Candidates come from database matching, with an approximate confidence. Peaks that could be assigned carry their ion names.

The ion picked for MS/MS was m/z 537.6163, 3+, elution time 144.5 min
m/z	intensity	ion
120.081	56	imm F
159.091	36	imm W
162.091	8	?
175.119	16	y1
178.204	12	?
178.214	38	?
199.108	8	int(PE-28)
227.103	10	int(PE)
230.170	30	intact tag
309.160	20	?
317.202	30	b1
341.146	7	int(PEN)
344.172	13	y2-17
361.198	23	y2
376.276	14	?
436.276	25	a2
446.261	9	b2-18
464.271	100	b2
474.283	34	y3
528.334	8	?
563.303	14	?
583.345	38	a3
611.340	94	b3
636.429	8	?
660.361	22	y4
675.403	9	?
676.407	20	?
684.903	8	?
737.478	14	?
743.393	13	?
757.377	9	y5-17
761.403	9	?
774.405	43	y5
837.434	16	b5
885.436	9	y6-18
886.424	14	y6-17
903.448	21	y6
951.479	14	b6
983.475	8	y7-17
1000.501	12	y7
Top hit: [+229.1629]-SFFPENWLWR - 99%
Modifications: a TMT 6/10/11-plex tag on the N-terminus
Molecular formula: C77[13C]4H108N17[15N]O17
Cleavages seen: 9 of 9
Organism: Felis catus
Measured neutral mass: 1609.827 Da

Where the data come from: Organism(s): Felis catus. Digestion: trypsin. Data were collected on Orbitrap Fusion Lumos.